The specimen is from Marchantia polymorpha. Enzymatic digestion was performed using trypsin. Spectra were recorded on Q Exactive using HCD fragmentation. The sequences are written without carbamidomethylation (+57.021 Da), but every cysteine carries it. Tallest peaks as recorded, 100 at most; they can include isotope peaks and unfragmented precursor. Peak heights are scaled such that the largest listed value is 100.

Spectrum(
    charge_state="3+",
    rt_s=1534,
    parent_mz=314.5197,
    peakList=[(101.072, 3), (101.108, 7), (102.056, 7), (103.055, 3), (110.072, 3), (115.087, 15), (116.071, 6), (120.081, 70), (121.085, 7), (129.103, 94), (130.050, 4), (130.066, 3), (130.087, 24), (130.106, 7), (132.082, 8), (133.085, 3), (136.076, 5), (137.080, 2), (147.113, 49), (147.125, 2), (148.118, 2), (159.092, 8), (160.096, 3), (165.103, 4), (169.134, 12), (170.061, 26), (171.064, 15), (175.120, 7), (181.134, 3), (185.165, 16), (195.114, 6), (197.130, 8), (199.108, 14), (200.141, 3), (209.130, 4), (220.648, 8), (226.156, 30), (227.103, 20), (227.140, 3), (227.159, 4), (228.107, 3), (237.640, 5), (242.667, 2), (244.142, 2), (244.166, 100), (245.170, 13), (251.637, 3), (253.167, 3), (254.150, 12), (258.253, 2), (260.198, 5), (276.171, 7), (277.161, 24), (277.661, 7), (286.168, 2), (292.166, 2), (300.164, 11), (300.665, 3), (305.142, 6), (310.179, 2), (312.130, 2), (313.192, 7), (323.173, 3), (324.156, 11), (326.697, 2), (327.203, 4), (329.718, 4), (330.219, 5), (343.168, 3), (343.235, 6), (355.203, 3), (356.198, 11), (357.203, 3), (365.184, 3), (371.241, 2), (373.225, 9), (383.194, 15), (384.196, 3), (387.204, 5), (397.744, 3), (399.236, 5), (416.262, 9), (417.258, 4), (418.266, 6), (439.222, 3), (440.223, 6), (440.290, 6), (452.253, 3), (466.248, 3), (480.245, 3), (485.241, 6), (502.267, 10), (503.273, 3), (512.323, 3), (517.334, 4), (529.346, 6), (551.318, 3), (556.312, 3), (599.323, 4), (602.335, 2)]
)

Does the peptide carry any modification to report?
No reportable modification.

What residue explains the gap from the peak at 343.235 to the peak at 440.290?
Difference 97.055, in line with proline (P) (residue mass 97.053).

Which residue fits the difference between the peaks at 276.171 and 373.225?
For a gap of 97.054, the match is proline (P), with residue mass 97.053.

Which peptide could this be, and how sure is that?
FKPEPVPK
Match probability: 0.99

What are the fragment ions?
imm(K) 101.11 | imm(E) 102.06 | imm(F) 120.08 | imm(F) iso1 121.09 | y1-H2O 129.10 | y1-NH3 130.09 | y1 147.11 | y1 iso1 148.12 | y4^2 220.65 | y2-H2O 226.16 | y2-NH3 227.14 | y2-H2O iso1 227.16 | y2 244.17 | y2 iso1 245.17 | b4^2 251.64 | b2 276.17 | b5^2 300.16 | b5^2 iso1 300.67 | int PEP 324.16 | y3 343.24 | b3-NH3 356.20 | b3-NH3 iso1 357.20 | b3 373.23 | y7^2 397.74 | y4 440.29 | int KPEP 452.25 | b4-NH3 485.24 | b4 502.27 | b4 iso1 503.27 | y5-H2O 551.32 | b5 599.32

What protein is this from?
non-specific serine/threonine protein kinase (Mp_5g04500, A0AAF6BEX3), residues 434 to 441; the same sequence is also encoded elsewhere (other genes: 1).

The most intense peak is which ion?
m/z 244.166 represents y2, namely the last 2 residues (PK), charge 1+.